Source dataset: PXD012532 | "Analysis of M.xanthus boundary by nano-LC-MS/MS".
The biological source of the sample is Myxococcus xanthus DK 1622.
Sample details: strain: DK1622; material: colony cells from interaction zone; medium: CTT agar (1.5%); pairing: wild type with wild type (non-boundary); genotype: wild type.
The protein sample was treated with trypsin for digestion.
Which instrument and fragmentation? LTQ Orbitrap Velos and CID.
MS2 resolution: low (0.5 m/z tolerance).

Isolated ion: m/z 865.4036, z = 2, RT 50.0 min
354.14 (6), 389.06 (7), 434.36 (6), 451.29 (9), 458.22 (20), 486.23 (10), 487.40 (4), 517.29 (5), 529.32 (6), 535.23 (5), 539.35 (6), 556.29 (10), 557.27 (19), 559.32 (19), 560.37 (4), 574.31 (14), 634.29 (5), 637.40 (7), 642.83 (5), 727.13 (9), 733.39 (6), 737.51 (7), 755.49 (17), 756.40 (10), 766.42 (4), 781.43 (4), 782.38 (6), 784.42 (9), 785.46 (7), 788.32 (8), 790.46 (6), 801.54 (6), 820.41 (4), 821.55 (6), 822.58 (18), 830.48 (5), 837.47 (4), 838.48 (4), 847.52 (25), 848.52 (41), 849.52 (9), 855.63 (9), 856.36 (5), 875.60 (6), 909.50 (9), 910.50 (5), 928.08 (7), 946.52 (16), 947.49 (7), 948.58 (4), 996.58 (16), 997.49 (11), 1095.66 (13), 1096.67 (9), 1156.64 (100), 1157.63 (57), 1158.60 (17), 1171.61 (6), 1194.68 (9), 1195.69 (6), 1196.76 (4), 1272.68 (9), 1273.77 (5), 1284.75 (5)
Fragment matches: {"y4+": 458.22, "y5+": 559.32, "y7+": 788.32, "y9+": 946.52, "y11+": 1156.64, "y12+": 1284.75, "y12++": 642.83, "y14++": 727.13, "y15++": 755.49, "b6+": 574.31, "b8+": 784.42, "b12+": 1171.61, "b13+": 1272.68, "b6-H2O+": 556.29, "b6-NH3+": 557.27, "b8-H2O+": 766.42, "b9-H2O+": 837.47, "b9-NH3+": 838.48, "y5+ 13C": 560.37, "y9+ 13C": 947.49, "y11+ 13C": 1157.63, "b13+ 13C": 1273.77}
Best hit: GYGPAQPIASNDTPEGR
Conf.: 0.90
Precursor mass error: -8.1 ppm | Bond coverage: 8 of 16 | Source protein: OmpA domain protein (MXAN_6246, Q1CYZ8) | Organism: Myxococcus xanthus | Precursor neutral mass: 1728.793 Da | Stretches of unproven order: G1-Y2, P4-A5, P7-I8, A9-S10, N11-D12, P14-R17